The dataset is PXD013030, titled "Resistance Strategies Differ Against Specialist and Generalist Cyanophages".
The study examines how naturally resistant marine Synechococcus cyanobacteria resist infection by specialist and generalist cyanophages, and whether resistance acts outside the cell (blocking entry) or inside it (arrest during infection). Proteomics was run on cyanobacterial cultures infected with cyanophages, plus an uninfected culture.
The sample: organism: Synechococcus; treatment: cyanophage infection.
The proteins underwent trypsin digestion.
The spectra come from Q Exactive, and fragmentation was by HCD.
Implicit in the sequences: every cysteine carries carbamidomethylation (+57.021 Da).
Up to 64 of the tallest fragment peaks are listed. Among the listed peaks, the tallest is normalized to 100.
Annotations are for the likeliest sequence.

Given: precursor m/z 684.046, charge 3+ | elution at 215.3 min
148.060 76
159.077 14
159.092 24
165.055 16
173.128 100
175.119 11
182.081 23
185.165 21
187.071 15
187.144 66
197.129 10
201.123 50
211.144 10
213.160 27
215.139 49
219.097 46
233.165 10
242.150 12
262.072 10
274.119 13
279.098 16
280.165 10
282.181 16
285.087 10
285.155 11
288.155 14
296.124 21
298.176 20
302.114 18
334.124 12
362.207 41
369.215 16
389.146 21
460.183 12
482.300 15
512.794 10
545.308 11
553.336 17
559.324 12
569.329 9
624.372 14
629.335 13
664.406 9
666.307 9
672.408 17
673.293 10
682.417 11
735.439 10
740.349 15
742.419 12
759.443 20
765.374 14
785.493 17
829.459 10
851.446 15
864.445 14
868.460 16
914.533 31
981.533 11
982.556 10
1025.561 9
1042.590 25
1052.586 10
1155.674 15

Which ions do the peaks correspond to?
y1 182.081
y2 296.124
y6 740.349
y7 868.460
y8 981.533
y9 1052.586
b2 201.123
b3 288.155
b6 569.329
b7 682.417
y2-NH3 279.098
b7-H2O 664.406
b8-H2O 735.439
a2 173.128
parent++ 1025.561
int SPL-H2O 280.165
int PLA 282.181
int SPL 298.176
int SPLA 369.215

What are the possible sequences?
TVSPLALAASSAIKPVTFNY (prob. 99%)

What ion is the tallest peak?
The peak at m/z 173.128 is the ion a2, which here means the first 2 residues (TV), charge 1+, minus CO.